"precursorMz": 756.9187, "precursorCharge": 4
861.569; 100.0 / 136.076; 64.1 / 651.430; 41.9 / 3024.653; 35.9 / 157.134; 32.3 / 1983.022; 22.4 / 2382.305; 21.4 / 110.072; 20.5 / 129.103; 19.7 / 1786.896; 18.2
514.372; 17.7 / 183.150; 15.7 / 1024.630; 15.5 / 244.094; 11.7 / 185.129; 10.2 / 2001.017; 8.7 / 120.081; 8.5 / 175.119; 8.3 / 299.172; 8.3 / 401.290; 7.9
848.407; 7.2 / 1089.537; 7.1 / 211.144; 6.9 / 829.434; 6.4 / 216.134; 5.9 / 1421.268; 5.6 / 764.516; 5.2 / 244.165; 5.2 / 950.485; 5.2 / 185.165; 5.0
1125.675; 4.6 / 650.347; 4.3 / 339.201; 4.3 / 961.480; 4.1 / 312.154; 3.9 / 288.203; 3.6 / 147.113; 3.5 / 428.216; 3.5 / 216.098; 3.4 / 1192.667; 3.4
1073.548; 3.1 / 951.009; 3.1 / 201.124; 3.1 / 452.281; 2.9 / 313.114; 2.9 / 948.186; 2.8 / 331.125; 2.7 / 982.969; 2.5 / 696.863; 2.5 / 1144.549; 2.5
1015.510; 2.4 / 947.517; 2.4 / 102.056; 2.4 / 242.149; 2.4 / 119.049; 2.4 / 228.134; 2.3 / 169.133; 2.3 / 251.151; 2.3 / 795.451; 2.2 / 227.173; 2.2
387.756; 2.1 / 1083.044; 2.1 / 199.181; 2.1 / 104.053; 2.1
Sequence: AINESKPSFIRVEADELTYPLHIIIR, near certain
Precursor mass error: +0.4 ppm; Taxon: Bacillus subtilis; Measured neutral mass: 3023.646 Da
Fragment assignments:
y1: 175.119
y2: 288.203
y3: 401.290
y4: 514.372
y5: 651.430
y6: 764.516
y7: 861.569
y8: 1024.630
y9: 1125.675
y20: 2382.305
y24^3: 947.517
b2: 185.129
b3: 299.172
b4: 428.216
b15^2: 829.434
b16: 1786.896
b17^2: 950.485
b18: 2001.017
b18-18: 1983.022
b19-18^2: 1073.548
a2: 157.134
parent: 3024.653
int PL-28: 183.150
int II-28: 199.181
int PL: 211.144
int NE-28: 216.098
int SK: 216.134
int II: 227.173
int IN: 228.134
int NE: 244.094
int LH: 251.151
int NES-18: 313.114
int NES: 331.125
imm(E): 102.056
imm(H): 110.072
imm(F): 120.081
imm(Y): 136.076

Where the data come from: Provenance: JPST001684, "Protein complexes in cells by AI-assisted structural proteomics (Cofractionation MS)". Sample: Bacillus subtilis subsp. subtilis str. 168. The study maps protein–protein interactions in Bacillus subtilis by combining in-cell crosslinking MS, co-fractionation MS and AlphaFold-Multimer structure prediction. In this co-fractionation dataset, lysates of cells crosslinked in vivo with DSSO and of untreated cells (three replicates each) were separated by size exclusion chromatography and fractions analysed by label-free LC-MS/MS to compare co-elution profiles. Experimental condition: strain: 168. Cleavage enzyme: trypsin. Acquisition was done on Q Exactive.